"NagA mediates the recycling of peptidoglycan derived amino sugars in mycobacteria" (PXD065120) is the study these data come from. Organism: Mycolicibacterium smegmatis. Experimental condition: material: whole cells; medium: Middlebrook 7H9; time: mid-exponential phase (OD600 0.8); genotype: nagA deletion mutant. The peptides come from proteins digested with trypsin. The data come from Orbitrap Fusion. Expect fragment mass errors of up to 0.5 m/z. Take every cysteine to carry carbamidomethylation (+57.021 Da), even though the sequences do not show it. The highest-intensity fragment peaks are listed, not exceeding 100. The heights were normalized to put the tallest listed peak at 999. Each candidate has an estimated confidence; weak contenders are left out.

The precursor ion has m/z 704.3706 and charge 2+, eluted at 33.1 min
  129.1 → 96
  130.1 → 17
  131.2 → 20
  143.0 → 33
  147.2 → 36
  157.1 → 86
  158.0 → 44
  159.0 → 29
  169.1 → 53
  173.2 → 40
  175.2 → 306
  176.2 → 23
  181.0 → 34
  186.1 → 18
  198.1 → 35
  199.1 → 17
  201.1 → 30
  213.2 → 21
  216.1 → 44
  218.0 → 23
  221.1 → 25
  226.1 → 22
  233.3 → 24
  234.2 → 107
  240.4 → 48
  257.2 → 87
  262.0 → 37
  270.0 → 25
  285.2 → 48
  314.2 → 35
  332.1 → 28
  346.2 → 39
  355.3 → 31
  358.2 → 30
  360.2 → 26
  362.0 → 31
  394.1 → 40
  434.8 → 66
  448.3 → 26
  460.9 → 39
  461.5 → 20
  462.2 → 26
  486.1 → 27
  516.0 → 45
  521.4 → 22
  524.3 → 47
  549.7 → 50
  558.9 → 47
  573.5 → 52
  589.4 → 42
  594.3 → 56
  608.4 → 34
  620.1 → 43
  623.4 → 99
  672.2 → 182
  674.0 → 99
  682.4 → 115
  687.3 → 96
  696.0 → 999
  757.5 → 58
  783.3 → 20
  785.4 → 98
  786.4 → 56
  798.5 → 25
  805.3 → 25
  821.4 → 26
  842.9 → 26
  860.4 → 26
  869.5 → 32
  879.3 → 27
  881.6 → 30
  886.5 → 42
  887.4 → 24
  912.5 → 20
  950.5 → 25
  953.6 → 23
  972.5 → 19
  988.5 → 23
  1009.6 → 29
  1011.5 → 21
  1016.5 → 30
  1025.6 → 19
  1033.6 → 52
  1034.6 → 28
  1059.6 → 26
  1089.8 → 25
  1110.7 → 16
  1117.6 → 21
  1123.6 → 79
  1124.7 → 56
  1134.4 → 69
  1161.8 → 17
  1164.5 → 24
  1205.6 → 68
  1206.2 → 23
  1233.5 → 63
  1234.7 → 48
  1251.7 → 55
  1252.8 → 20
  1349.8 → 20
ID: RQGGGISETFTVR
Confidence in the match: 99%
Elemental formula: C59H98N20O20
Mass error: +0.0 ppm
Matched intensity: 27%
Bond coverage: 8 of 12
Organism: Mycolicibacterium smegmatis
Neutral mass: 1406.727 Da
Residues the ladder does not order: G5-E8
Peak assignments: a(1) (129.1); y(1)-H2O (157.1); y(1) (175.2); a(2) or y(2)-NH3 (257.2); b(2) (285.2); a(3) (314.2); y(3)-NH3 (358.2); y(5) (623.4); b(8) (785.4); b(8) 13C (786.4); y(7)-H2O (821.4); b(9) (886.5); b(9) 13C (887.4); y(9) (1009.6); b(10)-NH3 (1016.5); b(10) (1033.6); b(10) 13C (1034.6); b(11)-NH3 (1117.6); y(11) (1123.6); y(11) 13C (1124.7); b(11) (1134.4); y(12) (1251.7); y(12) 13C (1252.8)